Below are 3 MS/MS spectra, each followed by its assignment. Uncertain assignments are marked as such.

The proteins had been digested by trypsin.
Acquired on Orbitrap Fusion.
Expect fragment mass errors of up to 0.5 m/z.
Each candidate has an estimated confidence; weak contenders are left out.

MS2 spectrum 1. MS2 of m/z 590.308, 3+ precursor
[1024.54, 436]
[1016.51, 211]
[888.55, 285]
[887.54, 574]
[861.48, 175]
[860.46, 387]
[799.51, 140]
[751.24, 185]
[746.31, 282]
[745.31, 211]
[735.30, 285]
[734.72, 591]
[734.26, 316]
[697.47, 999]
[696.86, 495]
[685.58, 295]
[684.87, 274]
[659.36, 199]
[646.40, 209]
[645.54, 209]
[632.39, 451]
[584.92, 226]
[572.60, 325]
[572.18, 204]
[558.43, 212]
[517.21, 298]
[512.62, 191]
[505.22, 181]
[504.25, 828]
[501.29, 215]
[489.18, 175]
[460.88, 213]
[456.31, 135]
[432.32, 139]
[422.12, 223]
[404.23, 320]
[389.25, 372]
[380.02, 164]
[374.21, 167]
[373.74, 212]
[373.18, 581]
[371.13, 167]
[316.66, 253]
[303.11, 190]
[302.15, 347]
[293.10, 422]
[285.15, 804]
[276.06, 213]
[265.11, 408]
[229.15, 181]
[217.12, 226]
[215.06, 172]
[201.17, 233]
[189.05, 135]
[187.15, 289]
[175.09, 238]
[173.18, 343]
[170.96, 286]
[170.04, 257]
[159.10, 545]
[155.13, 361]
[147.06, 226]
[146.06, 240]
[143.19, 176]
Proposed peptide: [+26.0157]-FKVEESYDLKDTLR, probability 0.70; or another sequence or form, probability 0.30
Interpreted peaks: 504.25 = y4 | 285.15 = b2-NH3 | 734.72 = y12++ | 373.18 = a3 or y6++ | 632.39 = y5 | 1024.54 = b8 | 860.46 = y7 | 389.25 = y3 | 302.15 = b2 | 746.31 = b6 | 684.87 = y11++ | 316.66 = y5++ | 146.06 = a1 | 175.09 = y1 | 201.17 = b3++ | 745.31 = y6 | 659.36 = b5 | 512.62 = b8++ or y8++ | 505.22 = y4 iso1 | 861.48 = y7 iso1 | 371.13 = y9+++ or y3-H2O

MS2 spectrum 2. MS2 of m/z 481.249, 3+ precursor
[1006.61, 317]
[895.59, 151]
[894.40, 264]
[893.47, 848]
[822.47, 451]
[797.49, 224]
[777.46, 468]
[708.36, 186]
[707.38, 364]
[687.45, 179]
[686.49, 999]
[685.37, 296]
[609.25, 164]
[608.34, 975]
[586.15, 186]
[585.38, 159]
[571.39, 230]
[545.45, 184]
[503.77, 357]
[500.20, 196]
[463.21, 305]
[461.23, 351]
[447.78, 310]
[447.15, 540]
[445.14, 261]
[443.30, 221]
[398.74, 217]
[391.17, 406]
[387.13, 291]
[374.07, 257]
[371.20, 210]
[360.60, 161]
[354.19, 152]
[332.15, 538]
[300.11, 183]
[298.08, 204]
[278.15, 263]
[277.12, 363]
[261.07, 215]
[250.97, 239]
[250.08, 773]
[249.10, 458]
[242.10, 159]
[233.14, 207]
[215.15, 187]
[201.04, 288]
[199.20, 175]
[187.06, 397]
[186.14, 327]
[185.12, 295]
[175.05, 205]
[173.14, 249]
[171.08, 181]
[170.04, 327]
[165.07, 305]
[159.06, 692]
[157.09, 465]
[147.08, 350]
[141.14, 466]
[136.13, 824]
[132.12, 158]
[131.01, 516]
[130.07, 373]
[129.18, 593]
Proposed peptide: GTNYLADVFEK[+57.0215]K, probability 0.85; or another sequence or form, probability 0.15
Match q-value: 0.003; Stretches of unproven order: G1-T2
Interpreted peaks: 608.34 = y4 | 893.47 = y7 | 136.13 = imm(Y) | 159.06 = b2 | 447.15 = y7++ | 332.15 = y2 | 131.01 = a2 | 822.47 = y6 | 707.38 = y5 | 503.77 = y8++ | 461.23 = y3 | 147.08 = y1 | 1006.61 = y8 | 894.40 = y7 iso1 | 443.30 = y3-H2O | 708.36 = y5 iso1 | 609.25 = y4 iso1 | 585.38 = y9++ | 354.19 = y5++

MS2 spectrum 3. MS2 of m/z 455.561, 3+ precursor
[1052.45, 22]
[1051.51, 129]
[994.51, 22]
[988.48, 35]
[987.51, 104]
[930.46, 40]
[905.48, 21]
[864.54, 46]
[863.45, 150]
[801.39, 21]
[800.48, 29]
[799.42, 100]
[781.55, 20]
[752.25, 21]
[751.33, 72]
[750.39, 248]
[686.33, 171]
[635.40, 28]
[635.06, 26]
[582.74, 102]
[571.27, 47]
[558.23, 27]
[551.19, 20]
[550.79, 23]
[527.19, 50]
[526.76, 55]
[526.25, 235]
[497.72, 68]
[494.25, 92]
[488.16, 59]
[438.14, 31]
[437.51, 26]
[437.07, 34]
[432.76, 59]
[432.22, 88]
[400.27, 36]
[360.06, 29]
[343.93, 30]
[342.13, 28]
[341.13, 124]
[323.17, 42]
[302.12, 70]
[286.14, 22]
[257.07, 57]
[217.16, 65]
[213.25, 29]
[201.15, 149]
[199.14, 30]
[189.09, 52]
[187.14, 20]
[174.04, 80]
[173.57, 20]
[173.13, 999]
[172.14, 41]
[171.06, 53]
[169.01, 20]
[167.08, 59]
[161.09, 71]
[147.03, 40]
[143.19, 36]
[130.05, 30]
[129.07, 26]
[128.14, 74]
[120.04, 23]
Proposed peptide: SIIGMIDM[+15.9949]FH[+57.0215]K, probability 0.90
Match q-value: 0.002; Stretches of unproven order: S1-I2, M8-F9, H10-K11
Interpreted peaks: 173.13 = a2 | 750.39 = y5 | 526.25 = y8++ | 863.45 = y6 | 201.15 = b2 | 1051.51 = y8 | 341.13 = y2 | 582.74 = y9++ | 432.22 = y6++ | 751.33 = y5 iso1 | 497.72 = y7++ | 864.54 = y6 iso1 | 323.17 = y2-H2O | 635.40 = y4 | 120.04 = imm(F) | 994.51 = y7 | 286.14 = a3 | 1052.45 = y8 iso1